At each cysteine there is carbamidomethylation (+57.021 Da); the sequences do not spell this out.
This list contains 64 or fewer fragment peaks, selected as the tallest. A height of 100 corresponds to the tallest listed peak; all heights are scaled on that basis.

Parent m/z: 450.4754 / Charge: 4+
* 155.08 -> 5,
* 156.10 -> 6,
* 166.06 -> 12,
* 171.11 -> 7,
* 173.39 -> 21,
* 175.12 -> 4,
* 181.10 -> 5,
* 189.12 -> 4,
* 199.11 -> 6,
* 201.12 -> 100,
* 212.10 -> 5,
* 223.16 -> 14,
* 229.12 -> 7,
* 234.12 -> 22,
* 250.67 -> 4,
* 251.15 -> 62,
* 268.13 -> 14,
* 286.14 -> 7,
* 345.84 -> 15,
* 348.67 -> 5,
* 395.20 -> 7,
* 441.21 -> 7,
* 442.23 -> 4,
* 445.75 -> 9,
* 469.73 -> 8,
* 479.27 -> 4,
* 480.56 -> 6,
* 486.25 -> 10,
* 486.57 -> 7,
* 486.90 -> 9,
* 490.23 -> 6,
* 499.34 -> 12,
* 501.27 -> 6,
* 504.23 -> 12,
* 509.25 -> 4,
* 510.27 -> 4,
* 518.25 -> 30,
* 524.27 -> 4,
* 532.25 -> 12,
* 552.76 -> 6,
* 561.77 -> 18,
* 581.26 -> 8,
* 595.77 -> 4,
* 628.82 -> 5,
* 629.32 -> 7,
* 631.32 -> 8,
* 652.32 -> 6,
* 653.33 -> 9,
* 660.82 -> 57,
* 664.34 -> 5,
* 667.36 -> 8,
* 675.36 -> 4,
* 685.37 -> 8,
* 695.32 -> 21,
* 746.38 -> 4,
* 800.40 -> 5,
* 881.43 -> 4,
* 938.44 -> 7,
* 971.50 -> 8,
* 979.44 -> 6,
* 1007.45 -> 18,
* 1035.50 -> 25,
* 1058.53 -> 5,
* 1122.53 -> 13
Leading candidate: DILHPTSPGSVYHM(ox)TK, probability 99%
Chemical formula: C79H123N21O25S; Calculated mass: 1797.8720 Da; Precursor error: +0.3 ppm; Intensity explained: 71%; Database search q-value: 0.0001; From protein: NAD dependent epimerase/dehydratase family protein (FEAC_10160, A0A0D8FYD1); Organism: Ferrimicrobium acidiphilum; Precursor neutral mass: 1797.872 Da; Residues the ladder does not order: D1-I2, P5-T6, S10-V11, M14-K16
Fragment annotation: 155.08 [int. PG] | 171.11 [int. PT-CO] | 181.10 [int. PT-H2O] | 199.11 [int. PT] | 201.12 [a2] | 223.16 [int. LH-CO] | 229.12 [b2] | 251.15 [int. LH] | 268.13 [int. PTS-H2O] | 286.14 [int. PTS] | 345.84 [y9+++] | 395.20 [y3] | 441.21 [y7++] | 469.73 [y8++] | 479.27 [b4] | 486.25 [y9-CH4SO++] | 486.57 [y13+++] | 486.90 [y13+++ isotope] | 509.25 [y9-H2O++] | 518.25 [y9++] | 524.27 [y14+++] | 532.25 [y4] | 552.76 [y10-H2O++] | 561.77 [y10++] | 628.82 [y12-CH4SO++] | 629.32 [y12-CH4SO++ isotope] | 631.32 [y5-CH4SO] | 652.32 [y12-NH3++] | 660.82 [y12++] | 695.32 [y5] | 746.38 [b7-H2O] | 881.43 [y7] | 938.44 [y8] | 971.50 [y9-CH4SO] | 1035.50 [y9] | 1058.53 [y10-CH4SO] | 1122.53 [y10]

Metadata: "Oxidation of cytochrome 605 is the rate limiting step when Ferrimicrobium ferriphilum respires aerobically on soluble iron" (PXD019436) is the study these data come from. The specimen is from Ferrimicrobium acidiphilum DSM 19497. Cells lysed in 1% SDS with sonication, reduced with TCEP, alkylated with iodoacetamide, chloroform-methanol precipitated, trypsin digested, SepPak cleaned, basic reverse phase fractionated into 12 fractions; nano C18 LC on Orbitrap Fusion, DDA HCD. Sample conditions: run type: fraction series; strain: DSM 19497; material: cells; fraction: basic reverse phase fraction 09. Digestion: trypsin. Spectra were recorded on Orbitrap Fusion using HCD fragmentation.